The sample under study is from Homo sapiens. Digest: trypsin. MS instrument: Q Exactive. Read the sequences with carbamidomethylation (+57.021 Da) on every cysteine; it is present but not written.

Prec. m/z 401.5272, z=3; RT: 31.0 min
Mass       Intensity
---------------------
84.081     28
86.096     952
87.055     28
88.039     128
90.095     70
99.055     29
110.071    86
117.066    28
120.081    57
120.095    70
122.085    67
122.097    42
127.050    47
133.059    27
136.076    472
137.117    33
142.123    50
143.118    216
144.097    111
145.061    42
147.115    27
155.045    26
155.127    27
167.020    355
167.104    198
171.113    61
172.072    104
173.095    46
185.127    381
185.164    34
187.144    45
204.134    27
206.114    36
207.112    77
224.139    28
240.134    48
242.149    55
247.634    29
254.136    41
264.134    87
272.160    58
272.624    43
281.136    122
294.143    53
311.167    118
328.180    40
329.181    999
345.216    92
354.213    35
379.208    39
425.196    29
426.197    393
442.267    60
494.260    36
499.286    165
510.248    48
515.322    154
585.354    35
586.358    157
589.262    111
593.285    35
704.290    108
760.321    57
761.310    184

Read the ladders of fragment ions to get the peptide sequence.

With a charge of 3+, the precursor at m/z 401.5272 amounts to 1201.560 Da as a neutral molecule.

With water plus a proton (19.018) as the starting point, the y ladder from the C-terminus reads:
y1 185.127: +166.109 = R(+10.01)
y2 272.160: +87.033 = S
y3 329.181: +57.021 = G
y4 442.267: +113.086 = L/I
y5 499.286: +57.019 = G
The gap from the last y ion to the whole peptide (MH+) is 703.28, which corresponds to a gap of unknown composition

Starting from a proton (1.007), the b series reads from the N-terminus:
b? 224.139: +223.132 = a gap of unknown composition
b? 311.167: +87.028 = S
b? 426.197: +115.030 = D
b? 589.262: +163.065 = Y
b? 704.290: +115.028 = D
b? 761.310: +57.020 = G

Together the steps give <223.132>SDYDGLGSR(+10.01), with each open stretch written as its mass. Mass does not tell L from I, so L stands for either.

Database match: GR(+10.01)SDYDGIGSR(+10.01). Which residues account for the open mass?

GR(+10.01) accounts for the 223.132 gap (calc. 223.131).
The peptide's calculated mass is 1201.559 Da.

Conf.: 99%
Annotated peaks:
imm(L/I) 86.096
imm(D) 88.039
int(GS-CO) 117.066
int(GS-H2O) 127.050
imm(Y) 136.076
int(GI-CO) 143.118
int(GS) 145.061
int(GI) 171.113
y1 185.127
b2-NH3 207.112
b2 224.139
y2 272.160
b3-NH3 294.143
b3 311.167
y3 329.181
b4 426.197
y4 442.267
y5 499.286
b5 589.262
b6 704.290
b7 761.310